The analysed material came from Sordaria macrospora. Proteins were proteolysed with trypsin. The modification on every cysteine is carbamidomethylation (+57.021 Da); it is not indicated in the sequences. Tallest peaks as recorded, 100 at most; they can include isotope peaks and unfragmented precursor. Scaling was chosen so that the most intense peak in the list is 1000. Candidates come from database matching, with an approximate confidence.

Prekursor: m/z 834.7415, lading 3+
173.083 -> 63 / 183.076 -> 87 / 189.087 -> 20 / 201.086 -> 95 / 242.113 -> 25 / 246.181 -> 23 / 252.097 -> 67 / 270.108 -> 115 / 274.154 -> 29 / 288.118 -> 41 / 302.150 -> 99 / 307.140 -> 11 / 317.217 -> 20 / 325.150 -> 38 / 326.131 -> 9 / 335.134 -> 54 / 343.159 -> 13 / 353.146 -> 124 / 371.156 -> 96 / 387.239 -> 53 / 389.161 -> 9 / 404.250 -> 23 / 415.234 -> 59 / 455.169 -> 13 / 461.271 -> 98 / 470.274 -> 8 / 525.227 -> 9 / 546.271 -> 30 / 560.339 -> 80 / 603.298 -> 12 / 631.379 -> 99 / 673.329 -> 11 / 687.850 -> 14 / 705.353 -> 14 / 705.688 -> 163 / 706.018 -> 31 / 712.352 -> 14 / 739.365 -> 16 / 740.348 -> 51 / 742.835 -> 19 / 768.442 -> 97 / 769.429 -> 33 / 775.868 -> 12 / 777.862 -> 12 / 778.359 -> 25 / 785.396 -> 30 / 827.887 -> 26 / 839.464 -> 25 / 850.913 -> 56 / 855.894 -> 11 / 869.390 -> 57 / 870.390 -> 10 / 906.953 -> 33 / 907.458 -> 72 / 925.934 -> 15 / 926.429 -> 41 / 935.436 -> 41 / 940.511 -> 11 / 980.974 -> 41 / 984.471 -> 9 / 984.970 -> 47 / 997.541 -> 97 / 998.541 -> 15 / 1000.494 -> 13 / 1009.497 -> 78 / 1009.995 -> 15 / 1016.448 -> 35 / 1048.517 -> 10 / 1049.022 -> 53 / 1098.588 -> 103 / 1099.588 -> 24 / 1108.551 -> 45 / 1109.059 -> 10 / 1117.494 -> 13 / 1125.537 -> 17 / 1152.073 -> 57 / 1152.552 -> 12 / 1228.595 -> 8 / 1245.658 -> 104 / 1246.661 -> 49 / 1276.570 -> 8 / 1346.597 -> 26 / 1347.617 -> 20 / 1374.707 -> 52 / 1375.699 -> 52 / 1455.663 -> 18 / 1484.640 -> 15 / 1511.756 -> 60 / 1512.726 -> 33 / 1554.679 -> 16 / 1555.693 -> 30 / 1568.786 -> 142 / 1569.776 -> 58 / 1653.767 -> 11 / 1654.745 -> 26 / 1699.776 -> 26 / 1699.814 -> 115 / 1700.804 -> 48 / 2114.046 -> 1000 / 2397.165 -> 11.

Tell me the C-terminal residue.
K = lysine.

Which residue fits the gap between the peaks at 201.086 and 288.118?
That is a gap of 87.032, so it matches serine (S) (residue mass 87.032).

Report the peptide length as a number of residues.
It has 25 residues.

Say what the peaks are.
y21 at 2114.046, y16 at 1568.786, y17 at 1699.814, b3-H2O at 270.108, y13 at 1245.658, y12 at 1098.588, int PGF at 302.150, y7 at 631.379, y5 at 461.271, y8 at 768.442, y11 at 997.541, b4-H2O at 371.156, b2 at 201.086, b2-H2O at 183.076, y6 at 560.339, y15 at 1511.756, int PGFI at 415.234, y16 isotope at 1569.776, y21-NH3++ at 1049.022, y14 at 1374.707, y14 isotope at 1375.699, y13 isotope at 1246.661, y17 isotope at 1700.804, b3 at 288.118, y18++ at 906.953, int PGFIM at 546.271, y9 at 839.464, y12 isotope at 1099.588, y4 at 404.250, y2 at 246.181, int ST at 189.087, y3 at 317.217, y11 isotope at 998.541, y14++ at 687.850, int MGHE at 455.169, y20-NH3++ at 1000.494, int STPG at 343.159, int PGFIMG at 603.298, y10 at 940.511, y21-H2O++ at 1048.517, b4 at 389.161, b6-H2O at 525.227

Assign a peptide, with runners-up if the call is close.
{"EASTPGFIMGHEFTGTAHAVGSAVK": "very strong, 99%"}

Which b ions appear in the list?
b2, b3 and b4.

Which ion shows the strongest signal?
The signal at m/z 2114.046 is annotated y21: the last 21 residues (PGFIMGHEFTGTAHAVGSAVK), charge 1+.